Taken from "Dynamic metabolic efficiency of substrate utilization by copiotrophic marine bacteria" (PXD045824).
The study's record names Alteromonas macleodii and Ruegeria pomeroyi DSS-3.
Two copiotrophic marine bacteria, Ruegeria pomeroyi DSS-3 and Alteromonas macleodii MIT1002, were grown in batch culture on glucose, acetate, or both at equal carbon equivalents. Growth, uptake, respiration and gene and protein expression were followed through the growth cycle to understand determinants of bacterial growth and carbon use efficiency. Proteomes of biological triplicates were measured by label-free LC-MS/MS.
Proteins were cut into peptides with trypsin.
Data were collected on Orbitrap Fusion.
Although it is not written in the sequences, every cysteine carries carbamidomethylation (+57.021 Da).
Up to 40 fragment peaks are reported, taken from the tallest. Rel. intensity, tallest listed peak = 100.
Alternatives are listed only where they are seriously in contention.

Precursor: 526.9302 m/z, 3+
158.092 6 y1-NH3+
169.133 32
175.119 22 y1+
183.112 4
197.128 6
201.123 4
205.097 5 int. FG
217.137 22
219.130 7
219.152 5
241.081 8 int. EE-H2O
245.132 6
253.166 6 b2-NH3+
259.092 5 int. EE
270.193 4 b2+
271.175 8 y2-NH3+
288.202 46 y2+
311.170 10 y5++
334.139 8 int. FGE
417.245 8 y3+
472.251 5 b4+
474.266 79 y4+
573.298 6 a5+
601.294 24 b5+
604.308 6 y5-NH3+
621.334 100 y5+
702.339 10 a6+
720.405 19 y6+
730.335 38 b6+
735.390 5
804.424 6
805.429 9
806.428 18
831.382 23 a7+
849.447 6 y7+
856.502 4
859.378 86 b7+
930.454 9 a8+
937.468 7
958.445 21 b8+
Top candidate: IRDSEEEVFGELR, 0.99
Elemental formula: C67H107N19O25
Theoretical neutral mass: 1577.7686 Da
Mass error: +0.1 ppm
Explained intensity: 81%
Protein match: Transcriptional regulator, LysR family (SPO1872, Q5LS96)
Residues: 92-104
Measured neutral mass: 1577.769 Da
Residues the ladder does not order: I1-R2, D3-S4